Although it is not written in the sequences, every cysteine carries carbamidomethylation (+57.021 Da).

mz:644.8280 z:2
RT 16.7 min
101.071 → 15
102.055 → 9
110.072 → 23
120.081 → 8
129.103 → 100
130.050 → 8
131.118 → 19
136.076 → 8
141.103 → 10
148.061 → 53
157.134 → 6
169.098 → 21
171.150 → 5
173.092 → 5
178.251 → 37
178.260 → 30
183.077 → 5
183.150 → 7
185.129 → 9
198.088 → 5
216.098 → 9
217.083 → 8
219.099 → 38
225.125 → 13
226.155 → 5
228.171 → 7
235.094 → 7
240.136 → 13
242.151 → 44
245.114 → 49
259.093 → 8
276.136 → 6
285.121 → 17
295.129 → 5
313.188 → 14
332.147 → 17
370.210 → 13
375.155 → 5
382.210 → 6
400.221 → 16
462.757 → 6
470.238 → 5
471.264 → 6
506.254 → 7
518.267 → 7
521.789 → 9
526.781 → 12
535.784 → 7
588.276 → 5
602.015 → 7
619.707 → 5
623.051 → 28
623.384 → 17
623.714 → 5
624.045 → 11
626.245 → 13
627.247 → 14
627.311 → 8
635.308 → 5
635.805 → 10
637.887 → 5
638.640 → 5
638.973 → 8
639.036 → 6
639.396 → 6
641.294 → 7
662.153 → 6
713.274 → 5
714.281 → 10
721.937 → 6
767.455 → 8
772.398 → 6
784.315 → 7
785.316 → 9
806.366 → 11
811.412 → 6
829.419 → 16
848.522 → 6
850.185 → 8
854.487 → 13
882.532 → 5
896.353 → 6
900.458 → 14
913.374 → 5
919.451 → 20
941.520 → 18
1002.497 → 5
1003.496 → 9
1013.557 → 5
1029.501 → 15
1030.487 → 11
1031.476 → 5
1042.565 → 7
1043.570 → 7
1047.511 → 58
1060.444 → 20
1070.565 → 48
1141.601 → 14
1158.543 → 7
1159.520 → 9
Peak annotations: 148.061 -> y1, 219.099 -> y2, 806.366 -> y7, 919.451 -> y8, 1047.511 -> y9, 242.151 -> b2, 370.210 -> b3, 639.396 -> b5, 767.455 -> b6, 854.487 -> b7, 941.520 -> b8, 471.264 -> b8++, 1070.565 -> b9, 535.784 -> b9++, 1141.601 -> b10, 130.050 -> y1-H2O, 1029.501 -> y9-H2O, 1030.487 -> y9-NH3, 1158.543 -> y10-NH3, 225.125 -> b2-NH3, 526.781 -> b9-H2O++, 1042.565 -> a9, 375.155 -> internal SSEA, 101.071 -> immonium Q, 102.055 -> immonium E, 1043.570 -> a9 M+1
Assignment: LQQLRQSSEAE (confidence 0.99)
Calculated monoisotopic mass: 1287.6419 Da | Backbone bonds with an ion: 9 of 10 | Source protein: Plectin (PLEC, Q15149) | Protein positions: 1559-1569 | Measured neutral mass: 1287.641 Da

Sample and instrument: The biological material was derived from Homo sapiens. The sample: material: cell lysate affinity pull-down; extract: anti-HA pull-down. Protease: Glu-C. Instrument = Orbitrap Fusion Lumos; fragmentation = HCD.